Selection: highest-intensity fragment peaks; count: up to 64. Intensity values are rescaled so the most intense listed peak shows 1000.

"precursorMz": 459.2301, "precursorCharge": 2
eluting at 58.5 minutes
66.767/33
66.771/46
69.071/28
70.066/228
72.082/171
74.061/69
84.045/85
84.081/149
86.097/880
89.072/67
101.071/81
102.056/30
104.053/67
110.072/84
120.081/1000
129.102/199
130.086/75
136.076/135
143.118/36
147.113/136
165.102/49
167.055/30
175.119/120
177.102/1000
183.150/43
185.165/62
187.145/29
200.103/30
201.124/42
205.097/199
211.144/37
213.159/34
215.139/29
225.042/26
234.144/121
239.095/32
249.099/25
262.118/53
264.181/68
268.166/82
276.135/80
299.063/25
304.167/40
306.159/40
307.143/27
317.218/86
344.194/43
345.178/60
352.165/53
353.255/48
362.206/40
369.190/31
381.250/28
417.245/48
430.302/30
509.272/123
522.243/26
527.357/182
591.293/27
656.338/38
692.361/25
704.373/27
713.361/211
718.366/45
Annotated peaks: 84.045: immonium Q-NH3, 84.081: immonium K-NH3, 101.071: immonium Q, 120.081: immonium F, 129.102: y1-H2O, 130.086: y1-NH3, 147.113: y1, 177.102: a2, 205.097: b2, 234.144: y2, 262.118: b3, 276.135: FQ internal, 344.194: y3-H2O, 345.178: y3-NH3, 352.165: FGF internal, 362.206: y3, 509.272: y4, 656.338: y5, 713.361: y6
Sequence: GFGFFQSK (confidence 99%)
Mods: none
Formula: C45H60N10O11
Mass error: +1.5 ppm
Matched intensity: 53%
Cleavages seen: 6 of 7
Protein: Fumarylacetoacetate hydrolase (MXAN_6349, Q1CYQ0)
Organism: Myxococcus xanthus
Observed mass: 916.446 Da
Residues the ladder does not order: G1-F2

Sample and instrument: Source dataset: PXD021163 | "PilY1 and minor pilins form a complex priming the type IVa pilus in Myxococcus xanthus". Source species: Myxococcus xanthus DK 1622. Sample conditions: strain: DK1622 derivative. The peptides come from proteins digested with trypsin. Tandem mass spectra were obtained on Q Exactive.